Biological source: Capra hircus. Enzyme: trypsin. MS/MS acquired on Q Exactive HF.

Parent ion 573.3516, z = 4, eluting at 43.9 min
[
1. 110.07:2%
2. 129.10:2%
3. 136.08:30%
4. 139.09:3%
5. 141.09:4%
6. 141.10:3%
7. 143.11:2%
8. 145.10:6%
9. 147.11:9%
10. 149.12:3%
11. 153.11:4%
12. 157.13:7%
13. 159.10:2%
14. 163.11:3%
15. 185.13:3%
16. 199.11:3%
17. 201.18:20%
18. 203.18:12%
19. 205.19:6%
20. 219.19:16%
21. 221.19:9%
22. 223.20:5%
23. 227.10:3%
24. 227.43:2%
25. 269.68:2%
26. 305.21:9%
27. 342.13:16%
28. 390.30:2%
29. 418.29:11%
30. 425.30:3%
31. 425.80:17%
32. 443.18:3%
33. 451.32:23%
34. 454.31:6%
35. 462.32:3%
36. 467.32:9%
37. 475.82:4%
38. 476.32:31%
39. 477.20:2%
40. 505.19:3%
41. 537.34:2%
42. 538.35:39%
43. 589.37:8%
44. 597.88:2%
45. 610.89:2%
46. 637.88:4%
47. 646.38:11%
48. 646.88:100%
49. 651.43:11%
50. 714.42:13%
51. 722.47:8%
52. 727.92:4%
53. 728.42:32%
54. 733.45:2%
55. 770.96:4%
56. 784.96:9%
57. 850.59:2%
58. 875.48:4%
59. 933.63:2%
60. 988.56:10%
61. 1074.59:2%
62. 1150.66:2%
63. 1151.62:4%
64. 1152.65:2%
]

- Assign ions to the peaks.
  451.32 is y1, 538.35 is y2, 269.68 is y2++, 651.43 is y3, 722.47 is y4, 418.29 is b1, 850.59 is b2, 425.80 is b2++, 476.32 is b3++, 589.37 is b5++, 646.88 is b6++, 728.42 is b7++, 784.96 is b8++, 933.63 is b3-H2O, 467.32 is b3-H2O++, 637.88 is b6-H2O++, 390.30 is a1, 157.13 is int LA-CO, 185.13 is int LA, 199.11 is int TP, 227.10 is int PE, 342.13 is int PED, 443.18 is int TPED, 505.19 is int PEDY, 136.08 is immonium Y, 305.21 is cleaved tag

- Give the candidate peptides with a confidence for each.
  {"[iTRAQ8plex]-LK[iTRAQ8plex]TPEDYLALSK[iTRAQ8plex]": "99%"}

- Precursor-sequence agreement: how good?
  m/z (calc) = 573.3501; error = +2.7 ppm.

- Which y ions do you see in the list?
  y1, y2, y3 and y4.

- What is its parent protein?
  GDH/6PGL endoplasmic bifunctional protein (A0A8C2RGN9), residues 129 to 140 (other genes whose proteins hold it: 2).